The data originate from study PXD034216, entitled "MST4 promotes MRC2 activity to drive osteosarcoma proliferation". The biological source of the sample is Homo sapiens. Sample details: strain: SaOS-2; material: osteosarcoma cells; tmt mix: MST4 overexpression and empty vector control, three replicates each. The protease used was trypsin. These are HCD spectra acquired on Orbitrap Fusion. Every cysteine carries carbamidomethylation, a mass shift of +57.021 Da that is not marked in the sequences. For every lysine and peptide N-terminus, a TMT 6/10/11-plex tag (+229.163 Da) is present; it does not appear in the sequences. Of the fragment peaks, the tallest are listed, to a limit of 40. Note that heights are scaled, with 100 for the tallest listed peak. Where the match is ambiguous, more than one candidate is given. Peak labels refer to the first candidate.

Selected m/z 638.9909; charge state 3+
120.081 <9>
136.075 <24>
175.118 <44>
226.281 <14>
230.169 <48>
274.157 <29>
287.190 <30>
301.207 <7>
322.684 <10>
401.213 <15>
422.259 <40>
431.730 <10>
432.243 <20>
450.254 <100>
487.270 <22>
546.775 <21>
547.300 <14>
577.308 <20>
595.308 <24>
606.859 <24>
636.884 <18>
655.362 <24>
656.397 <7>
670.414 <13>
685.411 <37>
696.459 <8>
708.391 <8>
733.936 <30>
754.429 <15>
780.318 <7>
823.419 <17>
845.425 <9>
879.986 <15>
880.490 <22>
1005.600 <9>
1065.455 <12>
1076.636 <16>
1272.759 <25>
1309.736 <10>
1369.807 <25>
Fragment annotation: 175.118 y_1 +R; 401.213 y_3 +PE; 431.730 y_7(2+); 546.775 y_9(2+) +TE; 301.207 b_1 +A; 432.243 b_2 +M; 595.308 b_3 +Y; 708.391 b_4 +I; 823.419 b_5 +D; 845.425 y_7-NH3; 577.308 b_3-H2O; 120.081 Imm-F; 136.075 Imm-Y; 230.169 intact tag
Potential peptides: {"AMYIDTEGTFRPER": 0.99}
Modified residues: only the fixed ones; Theoretical neutral mass: 1913.9508 Da; Precursor error: +0.0 ppm; Backbone bonds with an ion: 8 of 13; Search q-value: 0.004; From protein: DNA repair protein RAD51 homolog 1 (RAD51, Q06609); Order not fixed by the main ion series: T6-E7, G8-R11, P12-E13